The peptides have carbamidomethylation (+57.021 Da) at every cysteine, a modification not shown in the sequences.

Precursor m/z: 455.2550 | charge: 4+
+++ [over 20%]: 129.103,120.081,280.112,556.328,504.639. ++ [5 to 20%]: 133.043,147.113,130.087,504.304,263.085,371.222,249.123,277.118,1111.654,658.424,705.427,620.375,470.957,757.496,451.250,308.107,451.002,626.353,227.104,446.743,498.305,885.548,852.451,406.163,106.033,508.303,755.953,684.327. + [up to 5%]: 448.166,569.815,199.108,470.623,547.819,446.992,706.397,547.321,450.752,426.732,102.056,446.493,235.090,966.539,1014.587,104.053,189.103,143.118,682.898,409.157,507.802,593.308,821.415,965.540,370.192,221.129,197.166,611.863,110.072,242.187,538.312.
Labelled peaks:
mz,ion
147.113,y1
658.424,y5
757.496,y6
885.548,y7
1014.587,y8
507.802,y8^2
1111.654,y9
556.328,y9^2
371.222,y9^3
620.375,y10^2
705.427,y12^2
470.623,y12^3
755.953,y13^2
504.304,y13^3
308.107,b2
409.157,b3
129.103,y1-18
130.087,y1-17
242.187,y2-18
547.321,y9-18^2
547.819,y9-17^2
611.863,y10-17^2
448.166,b4-18
133.043,a1
280.112,a2
450.752,precursor-18^4
451.002,precursor-17^4
199.108,int PE-28
221.129,int FT-28
227.104,int PE
249.123,int FT
498.305,int VERL
102.056,immonium E
120.081,immonium F
451.250,precursor-17^4+i
470.957,y12^3+i
504.639,y13^3+i
Candidate peptides: {"CFTGLKPEQVERLIK": "very high"}
Mods: only the fixed ones | Elemental formula: C81H136N22O23S | Calculated mass: 1816.9869 Da | Error: +2.2 ppm | Share of listed intensity explained: 78% | Backbone bonds with an ion: 9 of 14 | Source protein: Aspartate aminotransferase, mitochondrial (GOT2, P00505) | Protein positions: 382-396 | Organism: Homo sapiens | Order not fixed by the main ion series: C1-F2, G4-L5, E11-I14

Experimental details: organism=Homo sapiens. Conditions of this sample: method: Q Exactive, LC-MS/MS. Fragmentation was carried out by HCD.